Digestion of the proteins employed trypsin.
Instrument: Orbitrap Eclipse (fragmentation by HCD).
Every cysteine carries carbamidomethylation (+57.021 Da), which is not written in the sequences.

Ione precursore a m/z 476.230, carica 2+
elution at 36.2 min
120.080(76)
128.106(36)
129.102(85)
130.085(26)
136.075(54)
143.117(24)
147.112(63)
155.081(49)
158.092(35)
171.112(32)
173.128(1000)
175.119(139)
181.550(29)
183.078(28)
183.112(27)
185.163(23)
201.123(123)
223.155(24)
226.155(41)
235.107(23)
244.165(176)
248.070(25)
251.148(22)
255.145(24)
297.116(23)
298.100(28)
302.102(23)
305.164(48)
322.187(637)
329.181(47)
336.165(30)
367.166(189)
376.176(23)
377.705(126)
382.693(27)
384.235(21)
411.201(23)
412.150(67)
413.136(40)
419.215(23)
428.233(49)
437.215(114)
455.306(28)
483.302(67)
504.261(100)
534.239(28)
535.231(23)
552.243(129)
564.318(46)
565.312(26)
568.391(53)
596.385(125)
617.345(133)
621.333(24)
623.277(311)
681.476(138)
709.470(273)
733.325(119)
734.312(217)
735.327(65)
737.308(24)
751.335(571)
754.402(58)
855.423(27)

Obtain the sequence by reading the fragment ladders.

Precursor record: m/z 476.230 | charge 2+ | neutral mass 950.445 Da.

y series, C-terminal end first, starting from the mass of water plus a proton (19.018):
y1 175.119: +156.101 = R
y2 322.187: +147.068 = F
y3 437.215: +115.028 = D
y4 552.243: +115.028 = D
y5 623.277: +71.034 = A
y6 751.335: +128.058 = Q
MH+ minus the last y ion: 200.12 = a gap that could be L/I + S, or T + V

With a proton (1.007) as the starting point, the b ladder from the N-terminus reads:
b2 201.123: +200.116 = a gap that could be L/I + S, or T + V
b3 329.181: +128.058 = Q

Reading, N- to C-terminus: [200.116 Da]QADDFR (unresolved stretches are given as masses).

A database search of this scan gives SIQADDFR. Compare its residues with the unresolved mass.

SI weighs 200.116, for the gap of 200.116.
Its calculated mass is 950.446 Da, and the precursor gives 950.445.

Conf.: firm
Peaks accounted for:
173.128  a2
322.187  y2
751.335  y6
623.277  y5
734.312  y6-NH3
367.166  y6-H2O^2+
175.119  y1
552.243  y4
201.123  b2
733.325  y6-H2O
437.215  y3
120.080  immonium F
305.164  y2-NH3
329.181  b3
158.092  y1-NH3
183.112  b2-H2O
376.176  y6^2+